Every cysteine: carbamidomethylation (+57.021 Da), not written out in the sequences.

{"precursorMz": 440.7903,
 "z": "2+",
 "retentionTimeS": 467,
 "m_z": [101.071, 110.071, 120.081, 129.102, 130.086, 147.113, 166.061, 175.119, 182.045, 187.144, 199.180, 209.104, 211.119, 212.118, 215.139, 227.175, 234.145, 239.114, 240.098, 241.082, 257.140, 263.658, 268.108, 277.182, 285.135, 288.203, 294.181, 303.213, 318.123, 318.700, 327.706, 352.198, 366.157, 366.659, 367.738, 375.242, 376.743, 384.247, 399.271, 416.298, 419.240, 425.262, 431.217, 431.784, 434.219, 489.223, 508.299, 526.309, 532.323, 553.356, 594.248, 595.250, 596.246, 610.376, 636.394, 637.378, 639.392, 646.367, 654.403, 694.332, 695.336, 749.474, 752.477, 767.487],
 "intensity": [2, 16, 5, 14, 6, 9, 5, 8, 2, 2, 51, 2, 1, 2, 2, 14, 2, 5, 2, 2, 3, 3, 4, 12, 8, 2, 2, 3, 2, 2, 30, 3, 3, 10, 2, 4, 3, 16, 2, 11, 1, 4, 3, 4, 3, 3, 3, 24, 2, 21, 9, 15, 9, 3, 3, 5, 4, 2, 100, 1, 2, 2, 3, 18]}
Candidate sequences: {"IITHLRK": "99%"}
PTMs: none
Chemical formula: C40H73N13O9
Mass error: +0.7 ppm
Intensity explained: 69%
Ions assigned: immonium H 110.071, y1-H2O 129.102, y1-NH3 130.086, y1 147.113, IT-CO internal 187.144, a2 199.180, TH-CO internal 211.119, IT internal 215.139, b2 227.175, TH internal 239.114, y4 2+ 277.182, y2 303.213, y5-H2O 2+ 318.700, y5 2+ 327.706, ITH internal 352.198, b6 2+ 367.738, y6-H2O 2+ 375.242, y6 2+ 384.247, y3-NH3 399.271, y3 416.298, parent-H2O 2+ 431.784, THLR internal 508.299, y4 553.356, y5-H2O 636.394, y5-NH3 637.378, y5 654.403, y6-H2O 749.474, y6 767.487

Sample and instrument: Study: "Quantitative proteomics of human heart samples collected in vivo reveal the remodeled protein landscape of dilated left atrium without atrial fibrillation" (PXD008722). In terms of species, the sample is from Homo sapiens. Recorded for this sample: material: right atrium biopsy; clinical group: mitral valve regurgitation; fraction: 6. The peptides result from digestion with trypsin. Acquired on Q Exactive with HCD.